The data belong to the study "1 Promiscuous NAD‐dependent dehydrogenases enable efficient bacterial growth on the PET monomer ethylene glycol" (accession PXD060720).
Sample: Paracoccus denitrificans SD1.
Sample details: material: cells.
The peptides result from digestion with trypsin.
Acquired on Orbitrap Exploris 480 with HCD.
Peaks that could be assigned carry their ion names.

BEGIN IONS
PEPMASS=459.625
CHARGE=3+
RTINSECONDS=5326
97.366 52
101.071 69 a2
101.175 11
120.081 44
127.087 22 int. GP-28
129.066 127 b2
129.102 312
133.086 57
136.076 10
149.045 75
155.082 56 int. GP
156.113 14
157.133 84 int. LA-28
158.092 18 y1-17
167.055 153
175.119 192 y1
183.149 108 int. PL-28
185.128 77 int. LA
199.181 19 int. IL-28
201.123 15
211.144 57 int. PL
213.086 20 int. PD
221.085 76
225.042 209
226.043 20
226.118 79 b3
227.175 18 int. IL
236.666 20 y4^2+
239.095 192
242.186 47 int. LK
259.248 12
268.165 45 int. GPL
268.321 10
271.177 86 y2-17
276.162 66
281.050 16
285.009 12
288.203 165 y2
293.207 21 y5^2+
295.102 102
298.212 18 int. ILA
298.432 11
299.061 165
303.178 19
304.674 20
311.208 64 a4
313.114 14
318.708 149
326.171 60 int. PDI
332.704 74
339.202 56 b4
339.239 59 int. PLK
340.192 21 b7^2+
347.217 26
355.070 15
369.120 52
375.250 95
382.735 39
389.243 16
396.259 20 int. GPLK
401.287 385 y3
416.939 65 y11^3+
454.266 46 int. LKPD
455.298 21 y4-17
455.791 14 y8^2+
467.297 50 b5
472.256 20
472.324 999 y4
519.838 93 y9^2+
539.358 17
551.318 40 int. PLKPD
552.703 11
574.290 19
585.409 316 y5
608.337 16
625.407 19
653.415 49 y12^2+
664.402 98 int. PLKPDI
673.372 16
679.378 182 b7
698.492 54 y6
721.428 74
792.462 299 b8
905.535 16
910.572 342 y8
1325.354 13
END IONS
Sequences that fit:
* AGPLKPDILALLR, high
Modifications: none; Matched intensity: 66%; Bond coverage: 11 of 12; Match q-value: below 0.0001; From protein: ATP-binding protein (Pden_2087, A1B3T5); Organism: Paracoccus denitrificans; Measured neutral mass: 1375.853 Da